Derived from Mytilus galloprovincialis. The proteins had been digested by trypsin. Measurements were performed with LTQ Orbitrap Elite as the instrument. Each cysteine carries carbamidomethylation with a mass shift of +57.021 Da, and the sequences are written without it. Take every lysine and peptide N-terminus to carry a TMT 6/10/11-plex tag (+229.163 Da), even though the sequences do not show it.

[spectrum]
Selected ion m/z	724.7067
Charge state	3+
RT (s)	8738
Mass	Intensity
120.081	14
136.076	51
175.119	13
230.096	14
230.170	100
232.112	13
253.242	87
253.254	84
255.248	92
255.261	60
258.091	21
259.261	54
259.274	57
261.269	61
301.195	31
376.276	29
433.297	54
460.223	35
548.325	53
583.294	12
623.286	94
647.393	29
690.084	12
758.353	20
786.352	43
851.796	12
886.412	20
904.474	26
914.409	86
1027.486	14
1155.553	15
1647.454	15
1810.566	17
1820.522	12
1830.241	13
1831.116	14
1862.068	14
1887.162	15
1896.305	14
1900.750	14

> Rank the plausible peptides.
DDYYQIQLPCVN(deam)GK 99%

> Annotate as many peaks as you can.
136.076	Imm-Y
230.170	cleaved tag
376.276	y(1)
433.297	y(2)
460.223	b(2)
548.325	y(3)
623.286	b(3)
647.393	y(4)
758.353	a(4)
786.352	b(4)
886.412	a(5)
904.474	y(6)
914.409	b(5)
1027.486	b(6)
1155.553	b(7)

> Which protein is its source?
MRH domain-containing protein (MGAL_10B020092, A0A8B6GV17), residues 110 to 123.